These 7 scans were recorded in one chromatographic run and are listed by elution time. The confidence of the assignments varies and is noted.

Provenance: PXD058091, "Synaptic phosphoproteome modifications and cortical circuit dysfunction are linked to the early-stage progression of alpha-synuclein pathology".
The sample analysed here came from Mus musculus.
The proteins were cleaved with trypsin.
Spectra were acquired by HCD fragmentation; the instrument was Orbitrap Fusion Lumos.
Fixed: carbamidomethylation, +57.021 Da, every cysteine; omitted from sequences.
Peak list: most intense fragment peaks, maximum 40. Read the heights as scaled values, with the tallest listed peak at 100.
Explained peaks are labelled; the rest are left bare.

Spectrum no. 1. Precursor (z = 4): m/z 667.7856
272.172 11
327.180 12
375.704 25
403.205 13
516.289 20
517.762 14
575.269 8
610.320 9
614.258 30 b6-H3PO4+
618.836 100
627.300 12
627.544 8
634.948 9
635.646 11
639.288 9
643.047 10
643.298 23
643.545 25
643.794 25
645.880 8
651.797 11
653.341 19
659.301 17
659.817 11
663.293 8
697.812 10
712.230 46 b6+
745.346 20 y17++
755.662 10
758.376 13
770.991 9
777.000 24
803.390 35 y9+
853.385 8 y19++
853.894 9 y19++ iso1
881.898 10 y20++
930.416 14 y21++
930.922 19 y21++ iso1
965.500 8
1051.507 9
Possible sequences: {"RDSS(ph)EGPPGSEGDGGGQSKPSSGGGVDK": "30%", "RDS(ph)SEGPPGSEGDGGGQSKPSSGGGVDK": "25%"}
Measured neutral mass: 2667.113 Da

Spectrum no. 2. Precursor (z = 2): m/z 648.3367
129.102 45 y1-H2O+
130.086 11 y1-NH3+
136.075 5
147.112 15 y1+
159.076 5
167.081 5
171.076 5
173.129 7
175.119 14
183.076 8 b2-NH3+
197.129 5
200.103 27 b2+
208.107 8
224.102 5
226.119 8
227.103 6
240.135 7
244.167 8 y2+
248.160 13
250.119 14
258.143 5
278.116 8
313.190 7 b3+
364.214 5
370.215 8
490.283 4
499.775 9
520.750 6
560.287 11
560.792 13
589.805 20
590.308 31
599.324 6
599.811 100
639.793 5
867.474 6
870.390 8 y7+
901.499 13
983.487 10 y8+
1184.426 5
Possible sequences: {"AQIITEKT(ph)SPK": "35%", "AQIITEKTS(ph)PK": "35%", "AQIIT(ph)EKTSPK": "30%"}
From protein: Reticulon-4 (Rtn4, Q99P72) | Measured neutral mass: 1294.659 Da

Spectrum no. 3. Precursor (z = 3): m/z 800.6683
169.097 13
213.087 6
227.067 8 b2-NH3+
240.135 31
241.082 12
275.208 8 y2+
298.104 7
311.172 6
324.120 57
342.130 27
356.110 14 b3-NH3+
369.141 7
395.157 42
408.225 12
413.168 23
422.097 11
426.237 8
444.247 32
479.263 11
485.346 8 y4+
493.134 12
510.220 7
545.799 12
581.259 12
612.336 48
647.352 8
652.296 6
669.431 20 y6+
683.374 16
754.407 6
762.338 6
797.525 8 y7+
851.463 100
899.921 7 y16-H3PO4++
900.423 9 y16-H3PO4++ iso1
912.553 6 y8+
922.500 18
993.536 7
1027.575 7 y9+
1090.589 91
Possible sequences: {"QDEMDES(ph)DDDLDDKPSPIKK": "90%"}
Molecular formula: C94H151N24O45PS | Error: +4.5 ppm | Bond coverage: 6 of 19 | From protein: Arf-GAP with SH3 domain, ANK repeat and PH domain-containing protein 1 (Asap1, Q9QWY8) | Measured neutral mass: 2398.983 Da

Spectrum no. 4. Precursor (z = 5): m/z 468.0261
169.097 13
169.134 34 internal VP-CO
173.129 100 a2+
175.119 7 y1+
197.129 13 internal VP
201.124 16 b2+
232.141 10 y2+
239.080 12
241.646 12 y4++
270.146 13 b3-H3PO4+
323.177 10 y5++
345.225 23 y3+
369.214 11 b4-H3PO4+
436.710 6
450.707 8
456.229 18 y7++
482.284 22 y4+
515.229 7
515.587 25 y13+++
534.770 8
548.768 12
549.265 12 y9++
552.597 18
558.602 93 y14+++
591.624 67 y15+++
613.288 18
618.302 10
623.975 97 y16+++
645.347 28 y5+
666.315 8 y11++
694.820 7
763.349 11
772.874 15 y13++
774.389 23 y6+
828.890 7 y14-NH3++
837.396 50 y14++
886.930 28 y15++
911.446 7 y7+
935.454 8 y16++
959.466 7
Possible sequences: {"TVS(ph)VPVEGRPHGEHEYHLGR": "95%"}
Molecular formula: C98H151N32O33P | Error: +3.5 ppm | Bond coverage: 14 of 19 | From protein: Ras/Rap GTPase-activating protein SynGAP (Syngap1, F6SEU4) | Measured neutral mass: 2335.094 Da

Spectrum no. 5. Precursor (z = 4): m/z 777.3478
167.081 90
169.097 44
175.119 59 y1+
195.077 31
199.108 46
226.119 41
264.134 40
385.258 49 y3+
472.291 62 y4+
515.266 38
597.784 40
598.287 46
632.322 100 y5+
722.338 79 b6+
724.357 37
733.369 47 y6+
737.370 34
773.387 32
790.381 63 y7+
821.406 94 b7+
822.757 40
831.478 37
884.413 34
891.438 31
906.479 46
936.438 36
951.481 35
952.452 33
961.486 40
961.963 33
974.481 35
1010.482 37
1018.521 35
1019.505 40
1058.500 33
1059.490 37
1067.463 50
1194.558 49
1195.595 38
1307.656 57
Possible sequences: {"KYSDVEVPAS(ph)VTGHSFASDGDSGTCSPLR": "35%", "KYSDVEVPASVTGHSFAS(ph)DGDSGTCSPLR": "15%", "KYSDVEVPASVTGHS(ph)FASDGDSGTCSPLR": "15%", "KYSDVEVPASVTGHSFASDGDS(ph)GTCSPLR": "10%"}
Measured neutral mass: 3105.362 Da

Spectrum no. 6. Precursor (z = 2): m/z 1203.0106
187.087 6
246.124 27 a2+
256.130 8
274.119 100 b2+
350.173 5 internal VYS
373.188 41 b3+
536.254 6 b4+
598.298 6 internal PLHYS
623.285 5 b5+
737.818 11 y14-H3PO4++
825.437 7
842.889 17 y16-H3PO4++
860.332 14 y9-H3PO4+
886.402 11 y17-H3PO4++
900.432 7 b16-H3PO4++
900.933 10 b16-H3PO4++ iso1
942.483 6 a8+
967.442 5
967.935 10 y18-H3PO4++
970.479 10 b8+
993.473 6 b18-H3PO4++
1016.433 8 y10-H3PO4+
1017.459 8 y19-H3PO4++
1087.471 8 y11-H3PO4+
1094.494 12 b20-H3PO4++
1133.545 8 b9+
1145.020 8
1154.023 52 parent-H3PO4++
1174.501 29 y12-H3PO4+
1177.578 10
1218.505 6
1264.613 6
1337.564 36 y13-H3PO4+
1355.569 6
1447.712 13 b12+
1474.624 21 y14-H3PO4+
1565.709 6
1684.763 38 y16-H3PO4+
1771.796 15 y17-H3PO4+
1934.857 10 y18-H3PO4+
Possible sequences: {"SWVYSPLHYSARPAS(ph)DGESDT": "90%", "SWVYSPLHYSARPASDGES(ph)DT": "5%"}
Molecular formula: C102H146N27O39P | Error: +2.4 ppm | Bond coverage: 7 of 20 | From protein: Phosphatidylinositol 4-phosphate 5-kinase type-1 gamma (Pip5k1c, O70161) | Measured neutral mass: 2404.007 Da

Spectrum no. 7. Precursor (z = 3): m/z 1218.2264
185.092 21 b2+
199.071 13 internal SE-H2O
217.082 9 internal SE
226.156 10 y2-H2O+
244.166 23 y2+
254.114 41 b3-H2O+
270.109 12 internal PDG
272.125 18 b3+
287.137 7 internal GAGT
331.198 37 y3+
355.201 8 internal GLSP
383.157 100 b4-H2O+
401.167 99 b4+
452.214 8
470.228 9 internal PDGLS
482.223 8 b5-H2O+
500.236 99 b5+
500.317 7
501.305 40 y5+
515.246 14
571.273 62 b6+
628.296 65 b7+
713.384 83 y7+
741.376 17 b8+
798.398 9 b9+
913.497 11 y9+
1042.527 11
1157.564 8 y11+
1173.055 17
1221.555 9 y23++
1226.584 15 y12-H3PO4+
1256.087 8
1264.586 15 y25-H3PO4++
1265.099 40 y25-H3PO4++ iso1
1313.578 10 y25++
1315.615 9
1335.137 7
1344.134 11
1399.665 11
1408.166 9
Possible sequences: {"(ac)-AASEVAGLGAGTPSPSESSALCASKS(ph)DESLPDGLSPK": "45%", "(ac)-AASEVAGLGAGTPS(ph)PSESSALCASKSDESLPDGLSPK": "15%", "(ac)-AASEVAGLGAGTPSPSESSALCAS(ph)KSDESLPDGLSPK": "15%", "(ac)-AASEVAGLGAGTPSPSESS(ph)ALCASKSDESLPDGLSPK": "5%"}
Measured neutral mass: 3651.657 Da